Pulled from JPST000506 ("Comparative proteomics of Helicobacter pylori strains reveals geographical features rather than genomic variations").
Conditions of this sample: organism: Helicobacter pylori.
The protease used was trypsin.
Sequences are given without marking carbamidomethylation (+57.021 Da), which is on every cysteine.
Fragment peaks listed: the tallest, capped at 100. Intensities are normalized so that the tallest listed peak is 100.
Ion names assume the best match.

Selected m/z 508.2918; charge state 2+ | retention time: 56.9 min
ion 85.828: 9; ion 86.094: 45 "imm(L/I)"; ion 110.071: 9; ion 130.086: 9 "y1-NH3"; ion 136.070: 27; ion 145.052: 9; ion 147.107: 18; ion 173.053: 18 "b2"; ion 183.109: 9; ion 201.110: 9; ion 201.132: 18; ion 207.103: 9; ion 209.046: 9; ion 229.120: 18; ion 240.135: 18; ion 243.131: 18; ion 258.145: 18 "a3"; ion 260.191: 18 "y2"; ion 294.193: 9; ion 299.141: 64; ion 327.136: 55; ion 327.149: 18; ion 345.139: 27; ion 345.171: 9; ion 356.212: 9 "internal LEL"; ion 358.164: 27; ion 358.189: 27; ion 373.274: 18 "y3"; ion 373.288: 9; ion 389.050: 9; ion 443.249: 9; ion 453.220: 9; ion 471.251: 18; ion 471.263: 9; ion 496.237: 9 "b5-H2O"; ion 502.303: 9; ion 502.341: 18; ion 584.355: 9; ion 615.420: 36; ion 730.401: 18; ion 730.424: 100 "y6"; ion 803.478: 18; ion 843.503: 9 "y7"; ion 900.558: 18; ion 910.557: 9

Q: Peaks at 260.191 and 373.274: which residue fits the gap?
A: The match is leucine or isoleucine (L/I): gap 113.083, residue mass 113.084.

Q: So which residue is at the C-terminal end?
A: That is lysine (K).

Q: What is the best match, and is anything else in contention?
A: DGIDLELLK
Match confidence: 99%
Could also be: -